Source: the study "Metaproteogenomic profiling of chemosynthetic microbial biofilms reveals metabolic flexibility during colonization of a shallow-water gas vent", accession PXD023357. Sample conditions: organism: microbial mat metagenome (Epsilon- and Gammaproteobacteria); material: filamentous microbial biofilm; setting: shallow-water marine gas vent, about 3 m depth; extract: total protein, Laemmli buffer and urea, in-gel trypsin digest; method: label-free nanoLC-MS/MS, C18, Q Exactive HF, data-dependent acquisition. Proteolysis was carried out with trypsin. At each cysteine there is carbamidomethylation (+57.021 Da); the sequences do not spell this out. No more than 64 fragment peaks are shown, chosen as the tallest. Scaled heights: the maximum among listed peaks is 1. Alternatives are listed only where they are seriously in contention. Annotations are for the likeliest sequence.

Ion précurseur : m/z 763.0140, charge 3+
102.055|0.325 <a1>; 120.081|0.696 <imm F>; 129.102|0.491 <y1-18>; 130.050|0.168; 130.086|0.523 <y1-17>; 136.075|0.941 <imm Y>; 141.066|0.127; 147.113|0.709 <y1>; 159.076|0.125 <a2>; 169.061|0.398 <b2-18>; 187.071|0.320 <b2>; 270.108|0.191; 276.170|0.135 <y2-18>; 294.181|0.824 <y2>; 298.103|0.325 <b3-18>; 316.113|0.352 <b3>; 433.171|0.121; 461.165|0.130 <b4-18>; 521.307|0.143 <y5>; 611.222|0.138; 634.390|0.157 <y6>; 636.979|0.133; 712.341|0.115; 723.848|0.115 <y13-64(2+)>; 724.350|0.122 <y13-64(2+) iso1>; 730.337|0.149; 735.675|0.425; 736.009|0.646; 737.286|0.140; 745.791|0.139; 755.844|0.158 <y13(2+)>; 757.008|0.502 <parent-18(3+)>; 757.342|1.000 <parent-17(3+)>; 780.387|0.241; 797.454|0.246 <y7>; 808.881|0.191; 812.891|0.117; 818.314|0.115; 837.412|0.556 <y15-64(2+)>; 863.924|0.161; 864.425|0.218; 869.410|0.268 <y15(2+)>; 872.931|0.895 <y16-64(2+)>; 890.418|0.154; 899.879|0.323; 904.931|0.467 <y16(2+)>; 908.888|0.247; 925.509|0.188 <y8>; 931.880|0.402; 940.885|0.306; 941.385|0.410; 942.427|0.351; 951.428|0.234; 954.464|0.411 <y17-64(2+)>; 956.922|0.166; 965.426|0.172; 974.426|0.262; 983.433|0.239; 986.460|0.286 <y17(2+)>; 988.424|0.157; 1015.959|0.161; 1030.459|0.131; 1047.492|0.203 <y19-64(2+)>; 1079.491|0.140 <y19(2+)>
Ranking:
1. EGEYANLSEM[Oxidation]ALQYLGGIFK and a calcium ion in place of two protons (+37.947 Da), position not fixed by the fragments (strong)